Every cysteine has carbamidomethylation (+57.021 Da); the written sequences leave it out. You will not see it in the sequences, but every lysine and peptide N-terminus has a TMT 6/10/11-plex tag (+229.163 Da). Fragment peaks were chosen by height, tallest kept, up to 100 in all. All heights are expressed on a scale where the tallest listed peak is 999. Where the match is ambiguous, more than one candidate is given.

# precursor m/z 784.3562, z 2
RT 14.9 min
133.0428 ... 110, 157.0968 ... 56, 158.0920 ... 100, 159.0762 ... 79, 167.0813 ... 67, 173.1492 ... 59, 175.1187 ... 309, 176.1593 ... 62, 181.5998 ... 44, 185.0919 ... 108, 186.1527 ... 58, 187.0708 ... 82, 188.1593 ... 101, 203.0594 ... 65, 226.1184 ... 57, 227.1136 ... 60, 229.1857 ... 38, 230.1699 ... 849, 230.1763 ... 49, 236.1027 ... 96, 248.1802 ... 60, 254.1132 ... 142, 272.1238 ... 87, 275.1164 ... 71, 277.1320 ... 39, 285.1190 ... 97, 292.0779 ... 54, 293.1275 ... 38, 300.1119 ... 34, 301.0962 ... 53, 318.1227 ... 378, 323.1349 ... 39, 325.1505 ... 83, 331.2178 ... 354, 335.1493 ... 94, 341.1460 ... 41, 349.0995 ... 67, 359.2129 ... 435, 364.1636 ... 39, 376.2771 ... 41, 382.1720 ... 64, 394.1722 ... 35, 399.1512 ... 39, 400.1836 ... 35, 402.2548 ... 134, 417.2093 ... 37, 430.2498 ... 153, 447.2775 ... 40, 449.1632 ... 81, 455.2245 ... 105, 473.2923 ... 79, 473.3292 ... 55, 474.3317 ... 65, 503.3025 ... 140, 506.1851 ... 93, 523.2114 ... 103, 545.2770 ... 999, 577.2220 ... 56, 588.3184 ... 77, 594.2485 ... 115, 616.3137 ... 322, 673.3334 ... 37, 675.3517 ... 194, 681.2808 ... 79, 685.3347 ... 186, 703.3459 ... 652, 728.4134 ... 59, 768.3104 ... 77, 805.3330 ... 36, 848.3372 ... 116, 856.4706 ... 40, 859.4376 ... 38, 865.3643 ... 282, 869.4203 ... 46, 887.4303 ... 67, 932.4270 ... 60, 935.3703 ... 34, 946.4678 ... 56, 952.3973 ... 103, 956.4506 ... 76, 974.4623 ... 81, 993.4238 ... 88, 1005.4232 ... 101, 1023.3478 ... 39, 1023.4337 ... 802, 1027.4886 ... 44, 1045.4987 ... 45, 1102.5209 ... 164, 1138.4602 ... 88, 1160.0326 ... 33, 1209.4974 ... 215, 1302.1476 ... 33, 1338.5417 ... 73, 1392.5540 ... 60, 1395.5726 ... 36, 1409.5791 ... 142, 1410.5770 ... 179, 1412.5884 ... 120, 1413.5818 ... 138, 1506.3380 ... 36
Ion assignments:
- 175.1187: y_1 +R
- 335.1493: y_2 +C
- 523.2114: y_4 +GM
- 594.2485: y_5 +A
- 681.2808: y_6 +S
- 341.1460: y_6²⁺
- 768.3104: y_7 +S
- 865.3643: y_8 +P
- 952.3973: y_9 +S
- 1023.4337: y_10 +A
- 1138.4602: y_11 +D
- 1209.4974: y_12 +A
- 359.2129: b_1 +E
- 430.2498: b_2 +A
- 545.2770: b_3 +D
- 616.3137: b_4 +A
- 703.3459: b_5 +S
- 887.4303: b_7 +PS
- 974.4623: b_8 +S
- 1045.4987: b_9 +A
- 1102.5209: b_10 +G
- 158.0920: y_1-NH3
- 318.1227: y_2-NH3
- 449.1632: y_3-NH3
- 506.1851: y_4-NH3
- 577.2220: y_5-NH3
- 848.3372: y_8-NH3
- 935.3703: y_9-NH3
- 1005.4232: y_10-H2O
- 685.3347: b_5-H2O
- 869.4203: b_7-H2O
- 956.4506: b_8-H2O
- 1027.4886: b_9-H2O
- 331.2178: a_1
- 402.2548: a_2
- 588.3184: a_4
- 675.3517: a_5
- 859.4376: a_7
- 946.4678: a_8
- 157.0968: int SP-CO
- 159.0762: int AS
- 167.0813: int SP-H2O
- 185.0919: int SP
- 187.0708: int AD
- 254.1132: int SPS-H2O
- 272.1238: int SPS
- 292.0779: int MC
- 349.0995: int GMC
- 400.1836: int PSSAG
- 133.0428: C(cam) immonium
- 230.1699: tag ion
Suggested sequence: EADASPSSAGMCR, secure, 99%
Modified residues: only the fixed ones
Precursor mass error: +0.6 ppm
Bond coverage: 12 of 12
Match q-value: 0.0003
Neutral mass: 1566.698 Da
Order not shown by the fragments: none

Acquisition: organism=Rattus norvegicus. Conditions of this sample: material: whole brain. Digest: trypsin. Spectra from Orbitrap Fusion, fragmentation method HCD.